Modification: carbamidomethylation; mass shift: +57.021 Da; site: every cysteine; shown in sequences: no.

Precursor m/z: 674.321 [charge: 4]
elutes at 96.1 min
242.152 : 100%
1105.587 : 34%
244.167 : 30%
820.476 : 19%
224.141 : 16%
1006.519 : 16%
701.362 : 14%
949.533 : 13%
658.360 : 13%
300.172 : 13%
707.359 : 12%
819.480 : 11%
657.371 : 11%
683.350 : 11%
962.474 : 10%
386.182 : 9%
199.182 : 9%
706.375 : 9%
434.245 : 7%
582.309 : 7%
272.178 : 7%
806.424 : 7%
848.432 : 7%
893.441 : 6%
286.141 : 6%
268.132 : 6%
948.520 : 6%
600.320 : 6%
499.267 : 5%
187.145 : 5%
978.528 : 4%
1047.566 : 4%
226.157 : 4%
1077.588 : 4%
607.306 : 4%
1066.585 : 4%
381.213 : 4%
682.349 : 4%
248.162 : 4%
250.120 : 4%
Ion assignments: y2 at 244.167, y8 at 949.533, b3 at 386.182, b4 at 499.267, b5 at 600.320, b6 at 701.362, b7 at 848.432, b8 at 962.474, y2-H2O at 226.157, b5-H2O at 582.309, b6-H2O at 683.350, internal PQHML at 607.306, internal PQHMLV at 706.375
Match: RNDLTTFNYCGCGWPQHMLVPK
Confidence: highly likely, 90%
Not ruled out: none close
Elemental formula: C118H176N34O33S3
Theoretical neutral mass: 2693.2301 Da
Backbone bonds with an ion: 8 of 21

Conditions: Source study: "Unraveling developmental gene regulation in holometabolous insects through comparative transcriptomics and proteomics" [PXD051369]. The sample is from Bombyx mori. Recorded for this sample: material: whole animal; time: egg, freshly laid (white); stage: egg. The protein sample was treated with trypsin for digestion. The fragmentation method was HCD, and the measurements were made on Orbitrap Exploris 480.